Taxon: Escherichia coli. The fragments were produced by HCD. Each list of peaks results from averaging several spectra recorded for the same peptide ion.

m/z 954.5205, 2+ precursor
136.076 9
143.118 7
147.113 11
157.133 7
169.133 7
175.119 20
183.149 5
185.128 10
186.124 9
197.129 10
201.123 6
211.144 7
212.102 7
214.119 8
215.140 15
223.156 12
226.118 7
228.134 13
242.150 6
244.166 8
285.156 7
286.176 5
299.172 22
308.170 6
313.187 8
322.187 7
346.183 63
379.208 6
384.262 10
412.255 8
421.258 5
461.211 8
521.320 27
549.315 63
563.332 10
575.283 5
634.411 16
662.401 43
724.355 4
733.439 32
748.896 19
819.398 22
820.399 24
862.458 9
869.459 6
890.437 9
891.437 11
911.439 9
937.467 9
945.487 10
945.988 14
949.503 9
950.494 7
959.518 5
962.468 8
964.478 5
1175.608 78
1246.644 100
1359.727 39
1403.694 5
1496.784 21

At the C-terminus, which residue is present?
Arginine, i.e. R.

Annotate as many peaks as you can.
175.119 y1 +R, 346.183 y3 +GN, 461.211 y4 +D, 949.503 y8, 1175.608 y10 +PE, 1246.644 y11 +A, 1359.727 y12 +I, 1496.784 y13 +H, 748.896 y13²⁺, 869.459 y16²⁺ +AGL, 242.150 b3 +AVA, 299.172 b4 +G, 412.255 b5 +L, 549.315 b6 +H, 662.401 b7 +I, 733.439 b8 +A, 143.118 a2, 384.262 a5, 521.320 a6, 634.411 a7, 157.133 IA-CO internal, 185.128 IA internal, 228.134 VAG internal, 308.170 GLH internal, 322.187 HIA internal, 379.208 AGLH internal, 421.258 GLHI internal, 136.076 immonium Y, 950.494 y8 isotope

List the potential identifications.
AVAGLHIAPEYVLIDGNR
ID confidence: 99%
Could also be: none

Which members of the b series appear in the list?
b3, b4, b5, b6, b7 and b8.

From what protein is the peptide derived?
Ribonuclease HII (rnhB, P10442), residues 94 to 111.

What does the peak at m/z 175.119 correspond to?
What appears at m/z 175.119 is y1, namely the last residue (R), charge 1+.